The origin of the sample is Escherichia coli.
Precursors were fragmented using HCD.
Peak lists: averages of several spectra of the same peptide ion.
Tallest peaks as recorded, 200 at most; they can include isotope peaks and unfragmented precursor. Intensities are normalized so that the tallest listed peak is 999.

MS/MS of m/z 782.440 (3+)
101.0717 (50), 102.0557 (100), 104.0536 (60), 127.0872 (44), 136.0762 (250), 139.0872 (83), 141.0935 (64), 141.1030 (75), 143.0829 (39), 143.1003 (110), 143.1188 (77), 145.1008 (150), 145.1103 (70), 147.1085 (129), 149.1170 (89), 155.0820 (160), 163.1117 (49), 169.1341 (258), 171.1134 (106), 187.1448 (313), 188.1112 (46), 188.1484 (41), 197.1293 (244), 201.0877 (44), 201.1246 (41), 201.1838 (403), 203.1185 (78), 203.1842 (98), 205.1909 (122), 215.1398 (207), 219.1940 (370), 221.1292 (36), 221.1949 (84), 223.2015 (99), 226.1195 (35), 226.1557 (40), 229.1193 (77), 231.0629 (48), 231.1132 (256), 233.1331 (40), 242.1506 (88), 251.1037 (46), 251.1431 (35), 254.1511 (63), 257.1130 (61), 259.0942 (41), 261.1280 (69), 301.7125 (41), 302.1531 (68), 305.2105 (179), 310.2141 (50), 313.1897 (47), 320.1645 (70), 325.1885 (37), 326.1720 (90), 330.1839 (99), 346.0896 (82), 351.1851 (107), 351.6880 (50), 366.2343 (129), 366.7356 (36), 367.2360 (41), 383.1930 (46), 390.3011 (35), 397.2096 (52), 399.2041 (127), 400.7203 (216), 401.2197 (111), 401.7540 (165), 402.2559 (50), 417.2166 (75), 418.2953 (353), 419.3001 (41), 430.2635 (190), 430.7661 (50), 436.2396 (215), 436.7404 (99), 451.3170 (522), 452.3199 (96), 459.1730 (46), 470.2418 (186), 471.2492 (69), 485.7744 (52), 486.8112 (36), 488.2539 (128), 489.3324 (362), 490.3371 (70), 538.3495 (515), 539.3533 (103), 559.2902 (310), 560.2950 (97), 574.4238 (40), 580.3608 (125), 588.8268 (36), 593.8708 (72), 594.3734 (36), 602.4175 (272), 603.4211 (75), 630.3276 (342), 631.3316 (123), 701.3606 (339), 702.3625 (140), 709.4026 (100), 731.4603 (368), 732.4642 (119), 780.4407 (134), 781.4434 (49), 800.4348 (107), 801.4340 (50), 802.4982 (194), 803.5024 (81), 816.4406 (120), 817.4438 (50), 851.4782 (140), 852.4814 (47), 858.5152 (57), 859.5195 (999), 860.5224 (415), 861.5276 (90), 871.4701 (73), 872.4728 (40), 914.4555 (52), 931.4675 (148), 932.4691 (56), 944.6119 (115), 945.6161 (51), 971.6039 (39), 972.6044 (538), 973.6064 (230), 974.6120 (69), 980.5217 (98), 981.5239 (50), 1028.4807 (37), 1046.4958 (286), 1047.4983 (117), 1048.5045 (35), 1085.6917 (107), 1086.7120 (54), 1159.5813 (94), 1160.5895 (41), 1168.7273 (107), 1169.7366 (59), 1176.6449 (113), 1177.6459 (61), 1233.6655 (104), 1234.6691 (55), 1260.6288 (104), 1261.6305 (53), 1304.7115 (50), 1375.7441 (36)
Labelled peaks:
y1 451.3170
y2 538.3495
y4 816.4406
y5 931.4675
y6 1046.4958
y7 1159.5813
y8 1260.6288
b1 418.2953
b2 489.3324
b3 602.4175
b4 731.4603
b5 802.4982
b6 859.5195
b7 972.6044
b8 1085.6917
y6-H2O 1028.4807
b9-H2O 1168.7273
a1 390.3011
a3 574.4238
a7 944.6119
int AGL 242.1506
int DDD 346.0896
int LDDD 459.1730
Imm-E 102.0557
Imm-Y 136.0762
cleaved tag 305.2105
b1 13C 419.3001
y1 13C 452.3199
b2 13C 490.3371
y2 13C 539.3533
b3 13C 603.4211
b4 13C 732.4642
b5 13C 803.5024
y4 13C 817.4438
b6 13C 860.5224
b6 13C2 861.5276
y5 13C 932.4691
a7 13C 945.6161
b7 13C 973.6064
b7 13C2 974.6120
y6 13C 1047.4983
y6 13C2 1048.5045
b8 13C 1086.7120
y7 13C 1160.5895
b9-H2O 13C 1169.7366
y8 13C 1261.6305
Putative peptide: [+304.2054]-LALEAGLLTLDDDYSK[+304.2054] (almost certain)
PTMs: an iTRAQ 8-plex tag on the N-terminus and an iTRAQ 8-plex tag on K16; Share of listed intensity explained: 43%; Protein: D-serine dehydratase (dsdA, P00926); Location: 133-148